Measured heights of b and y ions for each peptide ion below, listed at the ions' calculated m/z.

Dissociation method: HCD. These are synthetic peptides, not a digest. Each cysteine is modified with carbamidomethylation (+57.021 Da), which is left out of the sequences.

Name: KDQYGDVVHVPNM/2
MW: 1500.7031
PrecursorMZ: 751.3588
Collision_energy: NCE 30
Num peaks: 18
150.058 2 y1
244.129 3 b2
264.101 16 y2
361.154 100 y3
372.188 2 b3
460.222 7 y4
521.751 26 b9^2
535.251 1 b4
571.285 7 b10^2
597.281 4 y5
676.833 3 b12^2
707.299 4 b6
806.368 6 b7
905.436 17 b8
967.467 2 y9
1042.495 20 b9
1130.530 2 y10
1141.564 48 b10

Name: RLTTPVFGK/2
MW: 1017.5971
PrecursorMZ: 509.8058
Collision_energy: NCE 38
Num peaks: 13
147.113 55 y1
204.134 90 y2
270.192 2 b2
285.174 6 b5^2
351.203 52 y3
371.240 4 b3
450.271 2 y4
472.288 100 b4
547.324 7 y5
569.341 6 b5
668.409 98 b6
815.477 20 b7
872.499 15 b8

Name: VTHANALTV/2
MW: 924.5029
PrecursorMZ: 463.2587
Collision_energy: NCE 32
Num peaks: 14
110.071 13 immonium H
118.086 44 y1
201.123 19 b2
219.134 83 y2
297.653 2 b6^2
338.182 17 b3
354.195 16 b7^2
404.719 13 b8^2
409.219 16 b4
517.298 1 y5
523.262 23 b5
594.299 100 b6
707.383 33 b7
808.431 5 b8